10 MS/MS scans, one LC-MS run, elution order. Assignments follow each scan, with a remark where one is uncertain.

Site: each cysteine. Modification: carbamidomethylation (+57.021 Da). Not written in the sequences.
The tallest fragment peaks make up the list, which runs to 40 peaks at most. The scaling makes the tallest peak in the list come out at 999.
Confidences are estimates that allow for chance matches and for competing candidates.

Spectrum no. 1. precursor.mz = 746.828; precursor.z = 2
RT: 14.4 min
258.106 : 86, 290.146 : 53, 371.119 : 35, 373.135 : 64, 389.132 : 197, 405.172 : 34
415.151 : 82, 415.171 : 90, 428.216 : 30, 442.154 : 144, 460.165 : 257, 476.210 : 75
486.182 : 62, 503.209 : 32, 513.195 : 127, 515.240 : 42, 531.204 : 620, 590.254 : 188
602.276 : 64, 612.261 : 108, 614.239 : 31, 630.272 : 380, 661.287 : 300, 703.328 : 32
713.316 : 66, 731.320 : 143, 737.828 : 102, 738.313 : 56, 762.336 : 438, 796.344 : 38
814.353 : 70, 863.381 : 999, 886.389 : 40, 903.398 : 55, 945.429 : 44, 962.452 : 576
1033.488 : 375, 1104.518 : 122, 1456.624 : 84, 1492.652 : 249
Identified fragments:
mz,ion
258.106,int. ADA
290.146,y2
371.119,b4-H2O
389.132,b4
405.172,y3
442.154,b5-H2O
460.165,b5
476.210,y4
503.209,a6
513.195,b6-H2O
531.204,b6
590.254,y5
602.276,a7
612.261,b7-H2O
630.272,b7
661.287,y6
703.328,a8
713.316,b8-H2O
731.320,b8
737.828,precursor-H2O²⁺
738.313,precursor-NH3²⁺
762.336,y7
814.353,b9-H2O
863.381,y8
903.398,b10
945.429,y9-NH3
962.452,y9
1033.488,y10
1104.518,y11
1492.652,precursor
Matches:
1. DSADAAVTTANADDR (confidence 99%)
Bond coverage: 10 of 14; Order taken from the database: D1-D4, D14-R15

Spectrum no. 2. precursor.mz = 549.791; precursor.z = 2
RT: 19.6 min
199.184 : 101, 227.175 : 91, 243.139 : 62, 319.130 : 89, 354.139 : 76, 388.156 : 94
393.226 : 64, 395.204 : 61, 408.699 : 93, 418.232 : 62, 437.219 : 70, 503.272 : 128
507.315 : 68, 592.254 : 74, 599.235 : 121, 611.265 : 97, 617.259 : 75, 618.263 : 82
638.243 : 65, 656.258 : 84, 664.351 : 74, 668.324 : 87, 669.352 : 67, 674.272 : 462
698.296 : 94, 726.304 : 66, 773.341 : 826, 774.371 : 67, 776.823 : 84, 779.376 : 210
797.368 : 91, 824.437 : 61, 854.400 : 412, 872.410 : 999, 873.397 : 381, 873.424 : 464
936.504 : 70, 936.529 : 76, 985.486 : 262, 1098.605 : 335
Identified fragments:
mz,ion
199.184,a2
227.175,b2
354.139,int. HTD
393.226,int. VVGH
395.204,int. VGHT
418.232,b8²⁺
503.272,b10-H2O²⁺
599.235,y6-H2O
617.259,y6
656.258,y7-H2O
674.272,y7
773.341,y8
854.400,y9-H2O
872.410,y9
936.504,b9
985.486,y10
Matches:
1. IIVVGHTDTSG (confidence 99%)
Bond coverage: 7 of 10; Order taken from the database: H6-D8, S10-G11

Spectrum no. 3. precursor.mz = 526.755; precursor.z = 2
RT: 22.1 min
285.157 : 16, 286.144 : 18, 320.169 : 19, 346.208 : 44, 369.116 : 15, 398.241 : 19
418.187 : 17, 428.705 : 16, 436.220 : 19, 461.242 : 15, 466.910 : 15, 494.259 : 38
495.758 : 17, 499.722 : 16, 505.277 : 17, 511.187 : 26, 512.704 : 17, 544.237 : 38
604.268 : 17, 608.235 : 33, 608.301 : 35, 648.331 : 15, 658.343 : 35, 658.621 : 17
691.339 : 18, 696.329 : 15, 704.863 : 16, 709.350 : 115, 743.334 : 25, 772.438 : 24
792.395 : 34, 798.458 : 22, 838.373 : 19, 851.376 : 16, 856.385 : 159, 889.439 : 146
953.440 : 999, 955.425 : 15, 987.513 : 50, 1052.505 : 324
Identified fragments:
mz,ion
346.208,y4
461.242,y5
511.187,int. M[+15.9949]TFD
608.235,int. PM[+15.9949]TFD
608.301,y6
691.339,y7-H2O
709.350,y7
838.373,y8-H2O
856.385,y8
889.439,y9-CH4SO
953.440,y9
1052.505,precursor
Matches:
1. VPM[+15.9949]TFDAAGK (confidence 99%)
Bond coverage: 6 of 9; Order taken from the database: A7-K10

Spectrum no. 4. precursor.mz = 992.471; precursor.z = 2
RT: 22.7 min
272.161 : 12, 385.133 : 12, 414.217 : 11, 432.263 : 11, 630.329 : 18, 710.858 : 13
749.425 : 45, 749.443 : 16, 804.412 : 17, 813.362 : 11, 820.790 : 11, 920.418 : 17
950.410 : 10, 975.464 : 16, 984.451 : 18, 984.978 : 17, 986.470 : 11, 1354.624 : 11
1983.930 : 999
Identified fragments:
mz,ion
630.329,b7
804.412,y7
1354.624,y12
1983.930,precursor
Matches:
1. MATVGAVSNPDHMNQNLGK (confidence 60%)
2. other (confidence 40%)

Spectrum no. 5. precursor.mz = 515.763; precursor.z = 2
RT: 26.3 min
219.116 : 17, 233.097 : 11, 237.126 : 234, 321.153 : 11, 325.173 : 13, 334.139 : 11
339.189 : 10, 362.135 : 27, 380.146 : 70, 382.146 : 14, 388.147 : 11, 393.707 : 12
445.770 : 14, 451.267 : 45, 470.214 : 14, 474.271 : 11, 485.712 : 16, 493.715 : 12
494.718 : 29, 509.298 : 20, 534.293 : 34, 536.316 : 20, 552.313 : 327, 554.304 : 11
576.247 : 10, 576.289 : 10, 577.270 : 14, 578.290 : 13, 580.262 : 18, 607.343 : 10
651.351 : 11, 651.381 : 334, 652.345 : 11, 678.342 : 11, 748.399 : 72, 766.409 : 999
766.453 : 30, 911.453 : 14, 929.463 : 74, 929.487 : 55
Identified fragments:
mz,ion
237.126,a2
321.153,y2-NH3
362.135,b3-H2O
380.146,b3
451.267,y3
552.313,y4
580.262,b5
651.381,y5
748.399,y6-H2O
766.409,y6
911.453,y7-H2O
929.463,y7
Matches:
1. TYDVTLYR (confidence 99%)
Bond coverage: 5 of 7; Order taken from the database: L6-R8

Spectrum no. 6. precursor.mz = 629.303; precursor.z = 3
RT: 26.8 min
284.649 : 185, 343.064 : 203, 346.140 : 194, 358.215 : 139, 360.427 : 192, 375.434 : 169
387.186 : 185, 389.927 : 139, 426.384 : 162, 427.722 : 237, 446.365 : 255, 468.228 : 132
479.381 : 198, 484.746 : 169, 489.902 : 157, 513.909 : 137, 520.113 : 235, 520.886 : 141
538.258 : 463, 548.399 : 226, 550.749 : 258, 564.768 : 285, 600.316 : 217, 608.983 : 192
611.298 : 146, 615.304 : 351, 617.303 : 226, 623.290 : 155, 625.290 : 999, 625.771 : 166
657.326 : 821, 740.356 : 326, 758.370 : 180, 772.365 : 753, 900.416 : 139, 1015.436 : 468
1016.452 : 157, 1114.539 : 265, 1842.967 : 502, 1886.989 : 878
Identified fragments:
mz,ion
284.649,b5-H2O²⁺
427.722,b8-NH3²⁺
484.746,b9-H2O²⁺
538.258,y4
564.768,y9²⁺
623.290,precursor-H2O³⁺
625.290,y5
657.326,b6
740.356,b7-H2O
758.370,b7
772.365,y6
900.416,y7
1015.436,y8
1114.539,b10
Matches:
1. DRVSQATLN[+0.9840]QFSAEYR (confidence 85%)
2. other (confidence 15%)
Bond coverage: 7 of 15; Order taken from the database: D1-A6, A13-R16

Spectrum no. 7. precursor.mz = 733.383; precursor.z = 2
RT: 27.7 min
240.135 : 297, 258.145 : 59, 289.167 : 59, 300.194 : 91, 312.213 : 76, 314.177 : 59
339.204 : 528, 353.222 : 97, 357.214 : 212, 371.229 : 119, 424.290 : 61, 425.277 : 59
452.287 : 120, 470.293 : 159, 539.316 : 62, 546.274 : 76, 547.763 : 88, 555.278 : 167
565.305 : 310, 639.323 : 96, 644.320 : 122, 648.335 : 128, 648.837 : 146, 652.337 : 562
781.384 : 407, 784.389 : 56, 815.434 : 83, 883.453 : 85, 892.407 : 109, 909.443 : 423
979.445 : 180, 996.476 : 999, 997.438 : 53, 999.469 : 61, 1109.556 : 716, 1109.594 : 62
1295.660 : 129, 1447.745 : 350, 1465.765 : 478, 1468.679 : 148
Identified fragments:
mz,ion
240.135,b3-H2O
258.145,b3
300.194,int. SVI
339.204,b4-H2O
357.214,b4
452.287,b5-H2O
470.293,b5
539.316,b6-H2O
546.274,y9-H2O²⁺
555.278,y9²⁺
565.305,y4
639.323,y11-H2O²⁺
648.335,y11²⁺
648.837,y11²⁺ M+1
652.337,y5
781.384,y6
883.453,b9-H2O
892.407,y7-NH3
909.443,y7
979.445,y8-NH3
996.476,y8
1109.556,y9
1295.660,y11
1465.765,precursor
Matches:
1. AVSVISQESYINR (confidence 99%)
Bond coverage: 8 of 12; Order taken from the database: A1-V2, Y10-R13

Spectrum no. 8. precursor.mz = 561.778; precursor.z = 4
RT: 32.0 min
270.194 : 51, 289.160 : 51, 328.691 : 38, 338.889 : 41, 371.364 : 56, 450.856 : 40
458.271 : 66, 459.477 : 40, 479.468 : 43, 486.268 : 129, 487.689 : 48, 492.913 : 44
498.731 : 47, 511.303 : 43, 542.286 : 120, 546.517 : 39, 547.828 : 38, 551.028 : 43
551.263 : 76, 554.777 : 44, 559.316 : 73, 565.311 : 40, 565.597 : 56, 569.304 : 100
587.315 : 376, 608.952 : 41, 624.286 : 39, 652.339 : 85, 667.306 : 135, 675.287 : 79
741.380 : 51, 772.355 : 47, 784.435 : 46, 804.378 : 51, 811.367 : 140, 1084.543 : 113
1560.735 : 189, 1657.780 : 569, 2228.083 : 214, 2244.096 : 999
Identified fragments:
mz,ion
270.194,b2
289.160,y2
458.271,a4
486.268,b4
559.316,a5
565.311,y4
569.304,b5-H2O
587.315,b5
652.339,y5
667.306,y11²⁺
741.380,b7
772.355,y14-NH3²⁺
1560.735,y14
1657.780,y15
2244.096,precursor
Matches:
1. RLSETPGAVSVISQESYINR plus a calcium ion in place of two protons (+37.947 Da), site not determined (confidence 40%)
2. other (confidence 60%)

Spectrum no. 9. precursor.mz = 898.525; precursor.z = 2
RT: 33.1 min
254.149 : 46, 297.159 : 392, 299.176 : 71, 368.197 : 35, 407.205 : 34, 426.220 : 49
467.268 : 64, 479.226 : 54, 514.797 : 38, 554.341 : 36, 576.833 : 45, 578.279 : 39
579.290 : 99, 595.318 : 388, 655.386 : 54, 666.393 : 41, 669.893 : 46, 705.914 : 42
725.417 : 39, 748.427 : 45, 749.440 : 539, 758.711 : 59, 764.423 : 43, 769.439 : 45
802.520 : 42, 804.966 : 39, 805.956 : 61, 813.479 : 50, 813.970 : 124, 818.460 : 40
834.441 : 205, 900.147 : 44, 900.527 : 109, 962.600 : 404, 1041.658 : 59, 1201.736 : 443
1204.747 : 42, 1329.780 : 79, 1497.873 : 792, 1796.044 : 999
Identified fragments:
mz,ion
299.176,b3
467.268,b5
595.318,b6
749.440,y16²⁺
804.966,y17-NH3²⁺
813.479,y17²⁺
834.441,b9
962.600,y10
1201.736,y13
1329.780,y14
1497.873,y16
1796.044,precursor
Matches:
1. AVQPAQPAAPLAKPPVVAA (confidence 85%)
2. other (confidence 15%)
Bond coverage: 5 of 18; Order taken from the database: A1-V2, P4-A5, P7-A9, P10-A19

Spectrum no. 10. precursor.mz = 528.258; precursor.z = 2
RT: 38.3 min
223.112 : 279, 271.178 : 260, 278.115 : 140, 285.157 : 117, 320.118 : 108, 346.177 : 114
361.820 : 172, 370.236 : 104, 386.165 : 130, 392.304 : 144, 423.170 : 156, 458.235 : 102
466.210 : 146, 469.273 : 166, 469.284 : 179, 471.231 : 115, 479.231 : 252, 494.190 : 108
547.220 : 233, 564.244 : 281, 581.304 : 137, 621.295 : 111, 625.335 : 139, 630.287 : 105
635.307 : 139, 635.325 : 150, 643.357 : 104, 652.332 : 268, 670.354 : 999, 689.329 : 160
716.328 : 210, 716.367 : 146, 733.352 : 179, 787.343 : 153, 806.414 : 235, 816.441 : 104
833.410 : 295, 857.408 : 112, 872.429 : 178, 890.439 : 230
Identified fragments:
mz,ion
386.165,y3
469.273,b6
652.332,b8-H2O
670.354,b8
833.410,b9
872.429,b10-H2O
890.439,b10
Matches:
1. VGIGAASNYGF (confidence 30%)
2. other (confidence 70%)

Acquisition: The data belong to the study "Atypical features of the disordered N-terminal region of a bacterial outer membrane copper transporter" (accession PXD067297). Taxon: Caulobacter vibrioides NA1000. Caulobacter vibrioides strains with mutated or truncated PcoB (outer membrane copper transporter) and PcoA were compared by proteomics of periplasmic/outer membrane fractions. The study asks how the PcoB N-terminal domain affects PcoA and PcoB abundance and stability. Recorded for this sample: strain: NA1000; medium: PYE. Proteins were subjected to digestion with trypsin. The peptides were measured on timsTOF Pro.